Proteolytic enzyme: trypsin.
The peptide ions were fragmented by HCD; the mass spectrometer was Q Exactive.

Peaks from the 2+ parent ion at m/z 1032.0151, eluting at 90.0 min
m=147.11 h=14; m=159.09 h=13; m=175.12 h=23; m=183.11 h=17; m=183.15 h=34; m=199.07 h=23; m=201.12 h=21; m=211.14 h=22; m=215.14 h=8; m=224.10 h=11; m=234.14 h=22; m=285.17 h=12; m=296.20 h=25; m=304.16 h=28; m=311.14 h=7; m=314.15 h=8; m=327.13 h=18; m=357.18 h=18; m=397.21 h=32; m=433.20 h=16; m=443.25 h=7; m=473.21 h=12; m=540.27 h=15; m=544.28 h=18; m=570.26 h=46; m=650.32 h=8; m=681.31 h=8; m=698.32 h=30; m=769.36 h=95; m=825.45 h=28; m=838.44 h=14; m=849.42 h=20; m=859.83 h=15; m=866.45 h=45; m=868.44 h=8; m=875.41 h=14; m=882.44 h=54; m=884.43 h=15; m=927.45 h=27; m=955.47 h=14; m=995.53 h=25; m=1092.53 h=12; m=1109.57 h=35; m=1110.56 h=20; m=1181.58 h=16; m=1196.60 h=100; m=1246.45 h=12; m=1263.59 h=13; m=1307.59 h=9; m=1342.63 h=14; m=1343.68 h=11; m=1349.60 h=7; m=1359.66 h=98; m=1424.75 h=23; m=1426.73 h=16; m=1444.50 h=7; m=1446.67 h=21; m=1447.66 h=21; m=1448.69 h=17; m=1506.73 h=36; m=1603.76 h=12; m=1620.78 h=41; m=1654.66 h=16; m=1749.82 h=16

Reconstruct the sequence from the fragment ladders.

The precursor appears at m/z 1032.0151 with charge 2+; its neutral mass is 2062.016 Da.

From the C-terminus, the y series, with water plus one proton (19.018) as its origin:
y1 175.12: +156.10 = R
y2 304.16: +129.04 = E
y3 433.20: +129.04 = E
y4 570.26: +137.06 = H
y5 698.32: +128.06 = Q
y6 769.36: +71.04 = A
y7 882.44: +113.08 = L/I
y8 995.53: +113.09 = L/I
y9 1109.57: +114.04 = N
y10 1196.60: +87.03 = S
y11 1359.66: +163.06 = Y
y12 1506.73: +147.07 = F
y13 1620.78: +114.05 = N
y14 1749.82: +129.04 = E
How far from the last y ion to MH+? 313.20 = an open gap

b fragments, read from the N-terminus, starting with one proton (1.007):
b2 201.12: +200.11 = tentatively L/I + S, or T + V, order unknown
b4 443.25: +242.13 = tentatively E + L/I, or K + N, order unknown
b? 1181.58: +738.33 = an open gap

The complement of y 1749.82 lies 113.09 from b 201.12: L/I

So far the sequence reads [200.11 Da]LENFYSNLLAQHEER, with masses in place of the unread parts. L stands for leucine or isoleucine, which have the same mass.

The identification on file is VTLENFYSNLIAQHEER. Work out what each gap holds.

Gap 200.11 -> VT (200.116)
The peptide's calculated mass is 2062.012 Da.

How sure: 99%
Fragment matches: {"y10": 1196.60, "y11": 1359.66, "y6": 769.36, "y7": 882.44, "y4": 570.26, "y13": 1620.78, "y12": 1506.73, "y9": 1109.57, "y5": 698.32, "y2": 304.16, "y8": 995.53, "b3-18": 296.20, "y1": 175.12, "b2": 201.12, "b7-18": 849.42, "LEN internal": 357.18, "b2-18": 183.11, "y3": 433.20, "y14": 1749.82, "b10": 1181.58, "b5-17": 540.27, "y11-17": 1342.63, "y14^2+": 875.41, "y9-17": 1092.53, "y13-17": 1603.76, "TL internal": 215.14, "FY internal": 311.14, "b4": 443.25}